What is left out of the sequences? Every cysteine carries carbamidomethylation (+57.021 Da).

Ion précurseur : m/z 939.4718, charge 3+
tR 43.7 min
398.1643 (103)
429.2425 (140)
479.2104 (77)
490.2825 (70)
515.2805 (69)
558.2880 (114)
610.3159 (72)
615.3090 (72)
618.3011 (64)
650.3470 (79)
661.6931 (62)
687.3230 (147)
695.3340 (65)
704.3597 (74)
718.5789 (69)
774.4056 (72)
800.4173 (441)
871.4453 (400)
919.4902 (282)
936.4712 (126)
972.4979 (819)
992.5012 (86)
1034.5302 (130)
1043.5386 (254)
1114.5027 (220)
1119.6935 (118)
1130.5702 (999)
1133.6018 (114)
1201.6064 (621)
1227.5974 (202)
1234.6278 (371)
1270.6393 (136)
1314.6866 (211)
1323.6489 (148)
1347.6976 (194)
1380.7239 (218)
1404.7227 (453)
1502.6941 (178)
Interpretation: EKYSGISYADLFQLASATAIEEAGGPK, 90%
Molecular formula: C126H194N30O43
Precursor mass error: +0.7 ppm
Backbone bonds with an ion: 12 of 26
Measured neutral mass: 2815.394 Da
Residues the ladder does not order: E1-D10, F12-Q13, A23-K27
Fragment matches: 429.2425 -> y(5) | 558.2880 -> y(6) | 687.3230 -> y(7) | 800.4173 -> y(8) | 871.4453 -> y(9) | 936.4712 -> y(19)-NH3++ | 972.4979 -> y(10) | 1043.5386 -> y(11) | 1114.5027 -> b(10) | 1130.5702 -> y(12) | 1201.6064 -> y(13) | 1227.5974 -> b(11) | 1314.6866 -> y(14) | 1502.6941 -> b(13)

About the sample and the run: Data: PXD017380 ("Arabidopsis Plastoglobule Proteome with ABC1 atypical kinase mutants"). Sample origin: Arabidopsis thaliana. The sample: strain: Col-0; time: 2.5 weeks growth; medium: soil, 16 hour photoperiod. The digesting enzyme was trypsin. Measured on Q Exactive.